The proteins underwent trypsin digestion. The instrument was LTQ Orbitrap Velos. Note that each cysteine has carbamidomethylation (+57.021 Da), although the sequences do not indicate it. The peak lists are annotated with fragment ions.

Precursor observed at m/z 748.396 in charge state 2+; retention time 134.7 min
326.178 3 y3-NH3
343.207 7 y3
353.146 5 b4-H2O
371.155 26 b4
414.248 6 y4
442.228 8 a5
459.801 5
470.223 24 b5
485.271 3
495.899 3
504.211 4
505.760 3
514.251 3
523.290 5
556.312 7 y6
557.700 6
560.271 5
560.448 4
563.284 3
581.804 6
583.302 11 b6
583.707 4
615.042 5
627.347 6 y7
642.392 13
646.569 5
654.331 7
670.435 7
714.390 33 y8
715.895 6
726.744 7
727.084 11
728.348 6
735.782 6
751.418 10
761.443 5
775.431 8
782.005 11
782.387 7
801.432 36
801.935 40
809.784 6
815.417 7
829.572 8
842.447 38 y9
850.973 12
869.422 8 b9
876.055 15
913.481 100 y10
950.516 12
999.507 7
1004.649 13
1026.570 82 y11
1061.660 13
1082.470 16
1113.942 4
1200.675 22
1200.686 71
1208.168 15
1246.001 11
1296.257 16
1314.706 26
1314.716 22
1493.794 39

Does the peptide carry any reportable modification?
Yes. The peptide carries the following: cyclisation to pyroglutamate on the N-terminus.

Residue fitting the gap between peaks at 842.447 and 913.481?
Between the peaks lies a gap of 71.034, matching alanine (A), for which the residue mass is 71.037.

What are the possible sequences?
- [-17.0265]-QTSAVIAQSAAAAPAR (confident)

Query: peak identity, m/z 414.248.
Peak m/z 414.248 -> y4: the last 4 residues (APAR), charge 1+.

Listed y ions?
y3, y4, y6, y7, y8, y9, y10 and y11.

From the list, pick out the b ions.
b4, b5, b6 and b9.